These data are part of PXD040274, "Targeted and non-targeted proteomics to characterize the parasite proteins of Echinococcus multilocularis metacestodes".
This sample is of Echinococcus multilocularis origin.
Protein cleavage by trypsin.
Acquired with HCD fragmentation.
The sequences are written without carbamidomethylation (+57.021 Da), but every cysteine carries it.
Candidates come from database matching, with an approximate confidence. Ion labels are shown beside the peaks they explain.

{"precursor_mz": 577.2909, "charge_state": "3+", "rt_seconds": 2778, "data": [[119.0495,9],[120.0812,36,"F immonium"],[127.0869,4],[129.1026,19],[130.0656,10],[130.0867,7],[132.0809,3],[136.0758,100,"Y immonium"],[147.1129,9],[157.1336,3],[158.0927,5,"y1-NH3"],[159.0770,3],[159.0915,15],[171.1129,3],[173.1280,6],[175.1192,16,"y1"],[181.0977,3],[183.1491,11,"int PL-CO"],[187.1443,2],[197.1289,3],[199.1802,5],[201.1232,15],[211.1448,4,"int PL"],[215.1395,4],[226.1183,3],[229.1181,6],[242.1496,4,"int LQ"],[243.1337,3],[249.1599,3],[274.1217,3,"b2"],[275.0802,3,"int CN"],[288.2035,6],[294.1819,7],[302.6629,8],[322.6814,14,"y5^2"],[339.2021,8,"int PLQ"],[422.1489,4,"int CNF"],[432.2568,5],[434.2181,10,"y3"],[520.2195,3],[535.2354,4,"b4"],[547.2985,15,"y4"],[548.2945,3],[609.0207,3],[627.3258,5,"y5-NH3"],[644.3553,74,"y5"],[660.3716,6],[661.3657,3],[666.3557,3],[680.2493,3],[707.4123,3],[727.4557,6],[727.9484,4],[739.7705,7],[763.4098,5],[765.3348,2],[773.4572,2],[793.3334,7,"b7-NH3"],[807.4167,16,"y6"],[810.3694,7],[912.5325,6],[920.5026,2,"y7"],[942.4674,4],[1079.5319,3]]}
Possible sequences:
1) LCNFFGALYPLQMR (firm)
PTMs: only the fixed ones; Intensity explained: 59%; Cleavages seen: 8 of 13; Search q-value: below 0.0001; From protein: Sorting nexin 6 (EmuJ_000380100, A0A068Y2L7); Protein positions: 290-303; Organism: Echinococcus multilocularis; Neutral mass: 1728.851 Da